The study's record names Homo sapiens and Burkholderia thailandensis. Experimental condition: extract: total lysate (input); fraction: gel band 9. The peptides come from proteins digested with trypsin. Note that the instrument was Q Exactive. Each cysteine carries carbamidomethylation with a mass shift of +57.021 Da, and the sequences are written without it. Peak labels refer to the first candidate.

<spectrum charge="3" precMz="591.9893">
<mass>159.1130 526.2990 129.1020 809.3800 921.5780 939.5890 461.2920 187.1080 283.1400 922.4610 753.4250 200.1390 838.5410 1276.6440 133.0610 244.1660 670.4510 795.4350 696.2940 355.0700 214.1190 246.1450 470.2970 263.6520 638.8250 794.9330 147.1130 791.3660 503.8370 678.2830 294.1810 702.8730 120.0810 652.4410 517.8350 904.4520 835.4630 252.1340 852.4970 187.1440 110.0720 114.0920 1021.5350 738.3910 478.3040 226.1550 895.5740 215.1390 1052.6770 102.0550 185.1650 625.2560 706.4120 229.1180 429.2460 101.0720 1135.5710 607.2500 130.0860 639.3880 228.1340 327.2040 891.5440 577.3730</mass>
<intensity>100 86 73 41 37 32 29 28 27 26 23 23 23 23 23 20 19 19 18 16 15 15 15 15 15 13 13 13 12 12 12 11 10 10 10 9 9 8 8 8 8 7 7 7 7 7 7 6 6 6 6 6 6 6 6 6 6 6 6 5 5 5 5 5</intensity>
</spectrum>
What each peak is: imm Q 101.07; a1 102.06; imm H 110.07; y1-18 129.10; y1-17 130.09; y1 147.11; y2-18 226.16; y2 244.17; y5(2+) 263.65; PGQ internal 283.14; IVN internal 327.20; y4 429.25; y5 526.30; b6-18 607.25; b6 625.26; y6 639.39; b7-18 678.28; b7 696.29; y7 753.43; b8-18 791.37; b8 809.38; y8-17 835.46; y8 852.50; b9-18 904.45; b9 922.46; b10 1021.54; b11 1135.57
Call: ETADHAALIVNLPGQPK
Reliability: 99%
Mods: none | Elemental formula: C78H128N22O25 | Error: +2.2 ppm | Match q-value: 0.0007 | Protein: Molybdopterin adenylyltransferase (C7S16_1593, A0AAW9D259) | Organism: Burkholderia thailandensis